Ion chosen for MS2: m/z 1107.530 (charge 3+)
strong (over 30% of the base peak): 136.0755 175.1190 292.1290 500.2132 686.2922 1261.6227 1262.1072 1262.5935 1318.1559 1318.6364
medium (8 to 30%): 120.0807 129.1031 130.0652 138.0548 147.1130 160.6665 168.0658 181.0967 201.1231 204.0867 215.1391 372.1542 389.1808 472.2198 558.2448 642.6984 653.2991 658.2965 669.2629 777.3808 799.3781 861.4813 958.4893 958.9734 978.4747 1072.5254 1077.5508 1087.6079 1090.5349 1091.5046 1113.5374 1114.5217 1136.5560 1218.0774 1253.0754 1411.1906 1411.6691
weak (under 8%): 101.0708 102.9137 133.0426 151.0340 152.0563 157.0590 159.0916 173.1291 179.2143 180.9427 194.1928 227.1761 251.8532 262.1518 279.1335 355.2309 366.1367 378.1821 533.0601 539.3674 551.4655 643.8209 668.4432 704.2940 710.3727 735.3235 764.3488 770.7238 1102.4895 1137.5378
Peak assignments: 101.0708 [Q immonium], 120.0807 [F immonium], 129.1031 [y1-H2O], 133.0426 [C(cam) immonium], 136.0755 [Y immonium], 147.1130 [y1], 159.0916 [W immonium], 173.1291 [int(LS-CO)], 181.0967 [a2], 201.1231 [int(LS)], 227.1761 [int(LL)], 292.1290 [int(YQ)], 355.2309 [int(LLQ)], 372.1542 [b3], 389.1808 [int(PYQ)], 472.2198 [a4], 500.2132 [b4], 558.2448 [y4], 658.2965 [a5], 669.2629 [b5-NH3], 686.2922 [b5], 799.3781 [b6], 958.4893 [y17^2+], 1072.5254 [y19^2+], 1113.5374 [y10], 1136.5560 [y20^2+], 1218.0774 [y21^2+], 1253.0754 [b22-NH3^2+], 1318.1559 [b23^2+], 1411.1906 [y24^2+]
Candidates:
1. [-17.0265]-QPYQWLSYQEVADRAEFLGSGLLQHNC[+57.0215]K (good)
Modifications: cyclisation to pyroglutamate on the N-terminus and carbamidomethylation on C27
Share of listed intensity explained: 49%
Precursor neutral mass: 3319.568 Da
Residues the ladder does not order: Q1-Y3, E10-V11, A12-L18, G19-L23, H25-C27

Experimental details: organism=Homo sapiens. Peptides were produced with trypsin as the protease. The fragmentation method was HCD.